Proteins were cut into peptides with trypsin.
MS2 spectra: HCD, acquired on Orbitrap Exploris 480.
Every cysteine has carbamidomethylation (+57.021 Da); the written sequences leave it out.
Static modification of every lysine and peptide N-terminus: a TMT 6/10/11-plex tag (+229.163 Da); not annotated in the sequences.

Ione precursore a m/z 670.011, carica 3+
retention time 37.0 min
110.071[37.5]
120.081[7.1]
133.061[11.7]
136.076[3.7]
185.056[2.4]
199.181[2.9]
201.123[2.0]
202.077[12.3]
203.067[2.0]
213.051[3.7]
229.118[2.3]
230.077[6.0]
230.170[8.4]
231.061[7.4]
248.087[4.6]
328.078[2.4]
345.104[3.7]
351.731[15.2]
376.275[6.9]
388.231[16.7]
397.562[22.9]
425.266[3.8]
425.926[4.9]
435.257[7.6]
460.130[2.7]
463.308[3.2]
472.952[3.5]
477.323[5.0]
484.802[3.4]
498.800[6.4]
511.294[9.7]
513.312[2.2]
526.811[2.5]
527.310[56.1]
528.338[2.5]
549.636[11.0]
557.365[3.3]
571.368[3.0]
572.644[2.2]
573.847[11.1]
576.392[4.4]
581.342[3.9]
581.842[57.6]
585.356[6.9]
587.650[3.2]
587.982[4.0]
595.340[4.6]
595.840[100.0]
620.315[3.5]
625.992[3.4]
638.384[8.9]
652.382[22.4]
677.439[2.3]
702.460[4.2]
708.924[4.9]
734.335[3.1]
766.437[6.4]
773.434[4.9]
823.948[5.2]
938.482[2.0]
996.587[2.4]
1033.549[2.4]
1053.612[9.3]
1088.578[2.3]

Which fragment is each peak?
- immonium H, 110.071
- immonium F, 120.081
- y1, 133.061
- internal-LD-CO, 201.123
- internal-LD, 229.118
- y2-H2O, 230.077
- tag ion, 230.170
- y2-NH3, 231.061
- y2, 248.087
- y3-NH3, 345.104
- b2 2+, 351.731
- b3 2+, 425.266
- y4-NH3, 460.130
- b4 2+, 498.800
- b5 2+, 527.310
- b6 2+, 595.840
- b7 2+, 652.382
- b2, 702.460
- b8 2+, 708.924
- b9 2+, 766.437
- b10 2+, 823.948
- b12 2+, 938.482
- b4, 996.587
- b5, 1053.612

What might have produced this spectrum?
KDFFGHLLDDNDN
Reliability: almost certain

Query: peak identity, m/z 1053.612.
Identity of m/z 1053.612: b5 - the first 5 residues (KDFFG), charge 1+.

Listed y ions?
y1 and y2.

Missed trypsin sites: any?
Missed cleavages: 1; C-terminal to K1.